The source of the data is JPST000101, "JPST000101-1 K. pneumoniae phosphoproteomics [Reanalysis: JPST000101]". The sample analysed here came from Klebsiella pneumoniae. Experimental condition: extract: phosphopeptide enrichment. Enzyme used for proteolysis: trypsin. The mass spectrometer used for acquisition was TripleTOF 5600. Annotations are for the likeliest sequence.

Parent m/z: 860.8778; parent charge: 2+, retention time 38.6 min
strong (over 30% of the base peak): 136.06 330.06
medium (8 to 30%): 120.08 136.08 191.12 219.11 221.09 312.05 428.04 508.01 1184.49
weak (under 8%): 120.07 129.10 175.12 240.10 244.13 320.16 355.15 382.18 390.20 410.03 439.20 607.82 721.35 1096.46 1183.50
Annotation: 390.20: y3 +QDK; 721.35: y6 +TTE; 1096.46: y9 +TC[+57.0215]N; 1183.50: y10 +S; 219.11: b2 +AF; 382.18: b3 +Y; 439.20: b4 +G; 129.10: y1-H2O; 244.13: y2-H2O; 1184.49: b11-H2O; 191.12: a2; 320.16: int. YGV; 120.08: immonium F; 136.08: immonium Y
Sequence: AFYGVSTC[+57.0215]NTTEQDK - almost certain
Formula: C72H109N19O28S | Matched intensity: 36% | Cleavages seen: 7 of 14 | Precursor neutral mass: 1719.741 Da | Termini: one end was not made by the enzyme | Residues whose order the peaks leave open: A1-F2, T7-N9, T10-E12, Q13-K15